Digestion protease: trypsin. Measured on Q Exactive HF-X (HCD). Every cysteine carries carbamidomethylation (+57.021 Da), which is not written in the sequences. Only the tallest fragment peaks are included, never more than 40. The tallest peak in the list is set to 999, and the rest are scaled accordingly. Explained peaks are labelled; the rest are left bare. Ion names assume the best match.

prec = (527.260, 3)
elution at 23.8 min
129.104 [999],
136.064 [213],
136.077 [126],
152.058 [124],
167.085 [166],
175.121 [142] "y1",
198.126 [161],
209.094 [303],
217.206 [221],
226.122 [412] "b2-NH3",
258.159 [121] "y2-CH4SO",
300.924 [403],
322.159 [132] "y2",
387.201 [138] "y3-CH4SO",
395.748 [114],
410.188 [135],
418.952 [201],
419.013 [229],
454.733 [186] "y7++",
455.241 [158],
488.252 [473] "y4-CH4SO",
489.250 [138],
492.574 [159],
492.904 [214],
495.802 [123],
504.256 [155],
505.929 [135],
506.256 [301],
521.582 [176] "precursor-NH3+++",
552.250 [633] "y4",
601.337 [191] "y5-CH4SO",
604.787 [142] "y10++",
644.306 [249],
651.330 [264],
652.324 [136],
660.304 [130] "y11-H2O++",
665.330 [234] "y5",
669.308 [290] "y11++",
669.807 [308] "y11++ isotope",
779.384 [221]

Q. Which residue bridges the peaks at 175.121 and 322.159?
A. The interval measures 147.038 and matches methionine (M) with oxidation, residue mass 147.035.

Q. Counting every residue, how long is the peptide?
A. Length: 13 residues.

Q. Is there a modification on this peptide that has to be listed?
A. Yes, modified as follows: oxidation on M12.

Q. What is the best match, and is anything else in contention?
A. NKENADDKITEM[Oxidation]R (0.99)

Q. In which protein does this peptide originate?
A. Serine--tRNA ligase (serS, A0AAW8RA39, Carnobacterium divergens), residues 65 to 77.

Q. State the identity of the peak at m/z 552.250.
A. The signal at m/z 552.250 is annotated y4: the last 4 residues (TEMR), charge 1+.